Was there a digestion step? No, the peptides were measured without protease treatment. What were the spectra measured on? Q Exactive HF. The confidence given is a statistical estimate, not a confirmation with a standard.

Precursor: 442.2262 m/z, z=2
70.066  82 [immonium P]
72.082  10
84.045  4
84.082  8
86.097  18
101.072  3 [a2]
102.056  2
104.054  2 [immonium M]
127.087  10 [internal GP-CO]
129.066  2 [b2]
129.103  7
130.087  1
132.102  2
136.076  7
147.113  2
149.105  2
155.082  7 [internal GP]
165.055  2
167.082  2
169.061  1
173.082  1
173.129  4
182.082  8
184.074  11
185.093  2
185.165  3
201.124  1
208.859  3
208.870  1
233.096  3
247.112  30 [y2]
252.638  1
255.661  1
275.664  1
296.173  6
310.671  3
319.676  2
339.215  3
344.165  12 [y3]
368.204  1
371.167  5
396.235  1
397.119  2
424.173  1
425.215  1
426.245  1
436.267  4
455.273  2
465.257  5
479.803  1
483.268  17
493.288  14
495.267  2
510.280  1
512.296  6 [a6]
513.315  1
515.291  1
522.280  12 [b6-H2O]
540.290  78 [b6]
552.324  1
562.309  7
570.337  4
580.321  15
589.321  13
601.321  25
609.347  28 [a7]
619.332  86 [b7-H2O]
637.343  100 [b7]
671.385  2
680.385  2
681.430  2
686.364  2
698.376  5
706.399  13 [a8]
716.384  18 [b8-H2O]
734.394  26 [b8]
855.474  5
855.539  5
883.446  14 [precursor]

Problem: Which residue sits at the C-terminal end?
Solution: Methionine, symbol M.

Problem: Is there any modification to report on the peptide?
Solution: The answer is no.

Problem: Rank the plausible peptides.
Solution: GAGPRTPPM (prob. 99%)

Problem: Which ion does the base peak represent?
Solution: m/z 637.343 is assigned as b7, that is, the first 7 residues (GAGPRTP), charge 1+.

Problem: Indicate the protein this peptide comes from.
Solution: piRNA-mediated silencing protein C19orf84 (C19orf84, I3L1E1), residues 141 to 149.